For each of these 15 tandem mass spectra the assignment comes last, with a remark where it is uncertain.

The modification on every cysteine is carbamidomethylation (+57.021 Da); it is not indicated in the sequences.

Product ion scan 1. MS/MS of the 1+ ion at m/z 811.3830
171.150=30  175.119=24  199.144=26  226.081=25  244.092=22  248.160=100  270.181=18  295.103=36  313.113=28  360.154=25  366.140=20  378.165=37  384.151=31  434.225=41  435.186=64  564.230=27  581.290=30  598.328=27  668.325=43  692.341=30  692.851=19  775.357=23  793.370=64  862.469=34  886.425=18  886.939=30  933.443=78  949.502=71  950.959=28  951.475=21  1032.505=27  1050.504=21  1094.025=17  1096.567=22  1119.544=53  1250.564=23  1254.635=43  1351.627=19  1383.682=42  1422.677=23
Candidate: [+42.0106]-TSFGETK
Posterior probability: 0.95
Molecular formula: C35H54N8O14 | Theoretical neutral mass: 810.3759 Da | Protein: Uncharacterized protein (NEMVEDRAFT_v1g245229, A7SH21) | Location: 2-8 | Residues whose order the peaks leave open: T6-K7
Fragment assignments: y2 at 248.160 | b3 at 378.165 | y4 at 434.225 | b4 at 435.186 | b5 at 564.230 | y5 at 581.290 | y6 at 668.325 | p-H2O at 793.370

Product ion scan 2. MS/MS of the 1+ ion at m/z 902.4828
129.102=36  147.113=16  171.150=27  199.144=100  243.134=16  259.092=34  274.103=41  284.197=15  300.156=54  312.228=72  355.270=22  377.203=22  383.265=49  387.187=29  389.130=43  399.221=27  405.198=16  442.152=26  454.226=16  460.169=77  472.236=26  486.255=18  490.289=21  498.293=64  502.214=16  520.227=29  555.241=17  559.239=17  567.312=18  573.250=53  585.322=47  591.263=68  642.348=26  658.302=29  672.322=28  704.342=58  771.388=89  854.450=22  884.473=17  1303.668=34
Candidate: VVIADSGEL
Posterior probability: 0.98
Molecular formula: C39H67N9O15 | Theoretical neutral mass: 901.4757 Da | Protein: Peptidyl-prolyl cis-trans isomerase (NEMVEDRAFT_v1g237586, A7SXN2) | Location: 155-163 | Residues whose order the peaks leave open: none
Fragment assignments: a2 at 171.150 | b2 at 199.144 | y2-H2O at 243.134 | int(ADS) at 274.103 | int(VIA) at 284.197 | y3-H2O at 300.156 | b3 at 312.228 | a4 at 355.270 | b4 at 383.265 | y4-H2O at 387.187 | int(DSGE) at 389.130 | int(VIAD) at 399.221 | y4 at 405.198 | b5 at 498.293 | y5-H2O at 502.214 | y5 at 520.227 | b6-H2O at 567.312 | y6-H2O at 573.250 | b6 at 585.322 | y6 at 591.263 | b7 at 642.348 | y7 at 704.342 | b8 at 771.388 | p-H2O at 884.473

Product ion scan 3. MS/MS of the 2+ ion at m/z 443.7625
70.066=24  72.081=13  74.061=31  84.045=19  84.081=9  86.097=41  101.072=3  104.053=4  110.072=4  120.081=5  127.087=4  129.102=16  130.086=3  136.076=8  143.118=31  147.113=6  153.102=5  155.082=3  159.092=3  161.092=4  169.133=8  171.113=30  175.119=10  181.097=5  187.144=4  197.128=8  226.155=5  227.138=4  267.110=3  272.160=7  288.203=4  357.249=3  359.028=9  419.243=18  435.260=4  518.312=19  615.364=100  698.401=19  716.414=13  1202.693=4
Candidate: GLTPVMLR
Posterior probability: 0.95
Molecular formula: C39H71N11O10S | Theoretical neutral mass: 885.5106 Da | Protein: Mitochondrial carnitine/acylcarnitine carrier protein (NEMVEDRAFT_v1g242628, A7S3K4) | Location: 285-292 | Residues whose order the peaks leave open: G1-L2
Fragment assignments: imm. P at 70.066 | imm. V at 72.081 | imm. T at 74.061 | imm. L/I at 86.097 | imm. M at 104.053 | a2 at 143.118 | b2-H2O at 153.102 | int(PV-CO) at 169.133 | b2 at 171.113 | y1 at 175.119 | int(PV) at 197.128 | b3 at 272.160 | y2 at 288.203 | y3 at 419.243 | y4 at 518.312 | y5 at 615.364 | y6-H2O at 698.401 | y6 at 716.414

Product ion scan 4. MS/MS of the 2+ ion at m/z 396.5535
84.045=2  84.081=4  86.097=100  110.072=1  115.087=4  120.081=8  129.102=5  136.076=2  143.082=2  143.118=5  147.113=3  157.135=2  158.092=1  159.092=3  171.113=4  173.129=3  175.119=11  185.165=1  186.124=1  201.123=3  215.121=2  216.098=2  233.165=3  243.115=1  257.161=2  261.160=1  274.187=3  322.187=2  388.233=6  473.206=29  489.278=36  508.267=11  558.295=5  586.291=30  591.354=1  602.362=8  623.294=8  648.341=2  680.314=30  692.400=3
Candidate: not identified

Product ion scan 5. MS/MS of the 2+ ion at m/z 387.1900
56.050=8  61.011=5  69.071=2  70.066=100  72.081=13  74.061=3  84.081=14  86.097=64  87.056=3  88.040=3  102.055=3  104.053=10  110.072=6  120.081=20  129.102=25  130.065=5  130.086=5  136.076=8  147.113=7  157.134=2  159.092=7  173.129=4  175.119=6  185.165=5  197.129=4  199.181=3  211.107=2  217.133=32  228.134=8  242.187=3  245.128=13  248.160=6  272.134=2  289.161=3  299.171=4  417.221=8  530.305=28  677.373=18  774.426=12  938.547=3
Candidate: no confident match

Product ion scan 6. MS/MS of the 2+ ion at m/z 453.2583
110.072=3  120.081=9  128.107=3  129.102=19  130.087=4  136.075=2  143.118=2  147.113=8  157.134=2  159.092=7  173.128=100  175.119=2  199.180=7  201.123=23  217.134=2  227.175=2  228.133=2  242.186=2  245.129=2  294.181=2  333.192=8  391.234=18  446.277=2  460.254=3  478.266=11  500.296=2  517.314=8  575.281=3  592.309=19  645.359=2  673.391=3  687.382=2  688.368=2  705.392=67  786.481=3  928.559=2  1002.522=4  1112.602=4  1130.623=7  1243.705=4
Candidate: SLLNSPFK
Posterior probability: 0.98
Molecular formula: C42H68N10O12 | Theoretical neutral mass: 904.5018 Da | Residues whose order the peaks leave open: S1-L2
Fragment assignments: imm. F at 120.081 | y1-H2O at 129.102 | y1-NH3 at 130.087 | y1 at 147.113 | a2 at 173.128 | int(LL-CO) at 199.180 | b2 at 201.123 | int(PF-CO) at 217.134 | int(LL) at 227.175 | int(LN) at 228.133 | int(PF) at 245.129 | y2 at 294.181 | y3 at 391.234 | y4-H2O at 460.254 | y4 at 478.266 | y5-NH3 at 575.281 | y5 at 592.309 | y6-H2O at 687.382 | y6-NH3 at 688.368 | y6 at 705.392

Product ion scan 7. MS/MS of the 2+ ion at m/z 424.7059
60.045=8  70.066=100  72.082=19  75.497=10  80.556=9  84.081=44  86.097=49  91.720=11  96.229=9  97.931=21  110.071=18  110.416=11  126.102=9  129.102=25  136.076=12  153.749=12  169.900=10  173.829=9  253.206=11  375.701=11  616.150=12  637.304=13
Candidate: no peptide assigned

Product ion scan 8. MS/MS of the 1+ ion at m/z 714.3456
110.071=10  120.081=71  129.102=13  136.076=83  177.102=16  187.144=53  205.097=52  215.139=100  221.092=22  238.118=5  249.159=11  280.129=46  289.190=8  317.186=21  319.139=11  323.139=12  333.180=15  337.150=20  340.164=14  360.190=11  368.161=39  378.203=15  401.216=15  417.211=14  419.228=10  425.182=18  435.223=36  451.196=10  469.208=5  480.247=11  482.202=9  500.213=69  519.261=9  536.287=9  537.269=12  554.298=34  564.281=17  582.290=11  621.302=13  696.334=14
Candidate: TLYGFGG
Posterior probability: 0.90
Molecular formula: C34H47N7O10 | Theoretical neutral mass: 713.3384 Da | Residues whose order the peaks leave open: T1-L2
Fragment assignments: imm. F at 120.081 | imm. Y at 136.076 | int(GF-CO) at 177.102 | a2 at 187.144 | int(GF) at 205.097 | b2 at 215.139 | int(YG) at 221.092 | y3 at 280.129 | y4-H2O at 319.139 | y4 at 337.150 | int(YGF) at 368.161 | b3 at 378.203 | b4-H2O at 417.211 | int(YGFG) at 425.182 | b4 at 435.223 | y5 at 500.213 | a5 at 554.298 | b5-H2O at 564.281 | b5 at 582.290 | b6-H2O at 621.302 | p-H2O at 696.334

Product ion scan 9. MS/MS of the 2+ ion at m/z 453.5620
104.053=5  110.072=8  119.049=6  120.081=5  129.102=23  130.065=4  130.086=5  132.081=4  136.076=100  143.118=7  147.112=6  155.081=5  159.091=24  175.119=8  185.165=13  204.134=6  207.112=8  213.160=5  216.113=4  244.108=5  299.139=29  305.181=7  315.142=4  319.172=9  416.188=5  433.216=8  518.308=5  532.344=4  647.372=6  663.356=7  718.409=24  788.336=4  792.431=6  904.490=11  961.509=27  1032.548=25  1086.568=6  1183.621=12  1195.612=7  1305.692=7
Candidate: not identified

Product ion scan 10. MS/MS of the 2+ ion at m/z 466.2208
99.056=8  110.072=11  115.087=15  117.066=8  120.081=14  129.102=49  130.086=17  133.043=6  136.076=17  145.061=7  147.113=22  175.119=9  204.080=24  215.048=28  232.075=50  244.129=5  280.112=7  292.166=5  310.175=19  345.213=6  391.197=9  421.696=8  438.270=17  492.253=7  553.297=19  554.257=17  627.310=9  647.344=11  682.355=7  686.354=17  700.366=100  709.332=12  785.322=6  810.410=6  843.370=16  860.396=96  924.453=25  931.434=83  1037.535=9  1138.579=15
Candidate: ACFDKYK
Posterior probability: 0.98
Molecular formula: C42H62N10O12S | Theoretical neutral mass: 930.4269 Da | Protein: Protein Class8-like (P0DQR8) | Location: 37-43 | Residues whose order the peaks leave open: none
Fragment assignments: imm. F at 120.081 | y1-H2O at 129.102 | y1-NH3 at 130.086 | imm. C(cam) at 133.043 | imm. Y at 136.076 | y1 at 147.113 | a2 at 204.080 | b2 at 232.075 | int(DK) at 244.129 | y2-H2O at 292.166 | y2 at 310.175 | int(FDK) at 391.197 | y6-H2O(2+) at 421.696 | y3 at 438.270 | y4 at 553.297 | int(FDKY) at 554.257 | y5-H2O at 682.355 | y5 at 700.366 | b6 at 785.322 | y6-NH3 at 843.370 | y6 at 860.396 | p at 931.434

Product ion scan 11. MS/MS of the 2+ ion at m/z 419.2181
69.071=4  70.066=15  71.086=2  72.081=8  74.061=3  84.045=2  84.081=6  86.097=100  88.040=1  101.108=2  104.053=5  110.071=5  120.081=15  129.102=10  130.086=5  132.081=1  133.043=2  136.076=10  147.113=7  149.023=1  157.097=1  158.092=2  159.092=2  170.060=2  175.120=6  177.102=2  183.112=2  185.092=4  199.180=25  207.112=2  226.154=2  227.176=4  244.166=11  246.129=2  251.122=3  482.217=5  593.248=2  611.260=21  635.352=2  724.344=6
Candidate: none found

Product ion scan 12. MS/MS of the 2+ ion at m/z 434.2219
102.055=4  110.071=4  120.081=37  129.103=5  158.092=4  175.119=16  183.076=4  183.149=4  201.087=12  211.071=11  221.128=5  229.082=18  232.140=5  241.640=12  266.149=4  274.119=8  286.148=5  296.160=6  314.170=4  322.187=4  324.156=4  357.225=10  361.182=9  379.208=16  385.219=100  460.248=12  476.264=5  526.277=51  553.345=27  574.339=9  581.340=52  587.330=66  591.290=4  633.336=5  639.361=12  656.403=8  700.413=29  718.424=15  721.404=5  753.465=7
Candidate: not identified

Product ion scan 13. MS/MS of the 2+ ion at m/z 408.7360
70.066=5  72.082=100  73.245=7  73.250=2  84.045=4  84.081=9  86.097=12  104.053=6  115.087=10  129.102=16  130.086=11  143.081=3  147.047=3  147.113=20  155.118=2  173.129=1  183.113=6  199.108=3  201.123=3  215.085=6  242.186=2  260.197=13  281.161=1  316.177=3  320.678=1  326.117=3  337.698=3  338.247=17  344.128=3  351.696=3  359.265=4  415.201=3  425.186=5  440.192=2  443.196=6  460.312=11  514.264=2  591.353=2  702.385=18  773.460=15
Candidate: no reliable match

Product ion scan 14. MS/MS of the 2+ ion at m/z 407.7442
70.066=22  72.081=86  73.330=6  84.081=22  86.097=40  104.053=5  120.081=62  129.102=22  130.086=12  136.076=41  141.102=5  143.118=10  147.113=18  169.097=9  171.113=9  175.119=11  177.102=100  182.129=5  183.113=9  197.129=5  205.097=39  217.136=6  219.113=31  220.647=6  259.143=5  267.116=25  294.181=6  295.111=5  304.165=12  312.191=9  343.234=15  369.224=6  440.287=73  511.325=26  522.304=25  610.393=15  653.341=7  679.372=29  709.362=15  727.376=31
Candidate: GFVAPPVK
Posterior probability: 0.85
Alternatives: anything else (prob. 0.15)
Molecular formula: C40H63N9O9 | Theoretical neutral mass: 813.4749 Da | Residues whose order the peaks leave open: G1-F2, P6-V7
Fragment assignments: imm. P at 70.066 | imm. V at 72.081 | imm. K-NH3 at 84.081 | imm. F at 120.081 | y1-H2O at 129.102 | y1-NH3 at 130.086 | int(AP-CO) at 141.102 | int(VA-CO) at 143.118 | y1 at 147.113 | int(AP) at 169.097 | int(VA) at 171.113 | a2 at 177.102 | int(PV) at 197.129 | b2 at 205.097 | y4(2+) at 220.647 | int(PPV) at 294.181 | b3 at 304.165 | y3 at 343.234 | y4 at 440.287 | y5 at 511.325 | y6 at 610.393

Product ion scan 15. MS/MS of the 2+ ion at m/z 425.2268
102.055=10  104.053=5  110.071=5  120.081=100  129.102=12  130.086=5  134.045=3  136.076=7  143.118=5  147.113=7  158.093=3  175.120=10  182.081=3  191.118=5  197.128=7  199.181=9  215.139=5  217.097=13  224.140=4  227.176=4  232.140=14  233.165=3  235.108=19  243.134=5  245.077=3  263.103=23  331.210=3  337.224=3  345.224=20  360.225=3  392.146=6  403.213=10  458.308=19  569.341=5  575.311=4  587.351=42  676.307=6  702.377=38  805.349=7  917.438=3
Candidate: FDELLGR
Posterior probability: 0.95
Molecular formula: C38H60N10O12 | Theoretical neutral mass: 848.4392 Da | Protein: Metalloendopeptidase (NEMVEDRAFT_v1g110102, A7S9I8) | Location: 20-26 | Residues whose order the peaks leave open: none
Fragment assignments: imm. E at 102.055 | imm. F at 120.081 | y1-NH3 at 158.093 | y1 at 175.120 | int(LL-CO) at 199.181 | int(EL-CO) at 215.139 | int(LL) at 227.176 | y2 at 232.140 | a2 at 235.108 | int(EL) at 243.134 | int(DE) at 245.077 | b2 at 263.103 | y3 at 345.224 | b3 at 392.146 | y4 at 458.308 | y5-H2O at 569.341 | y5 at 587.351 | y6 at 702.377

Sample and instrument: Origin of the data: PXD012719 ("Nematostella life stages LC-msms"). Organism of origin: Nematostella vectensis. Digested with trypsin. Tandem mass spectra were obtained on Q Exactive. The peak lists were processed by MaxQuant, which moves fragments of known charge to their 1+ m/z.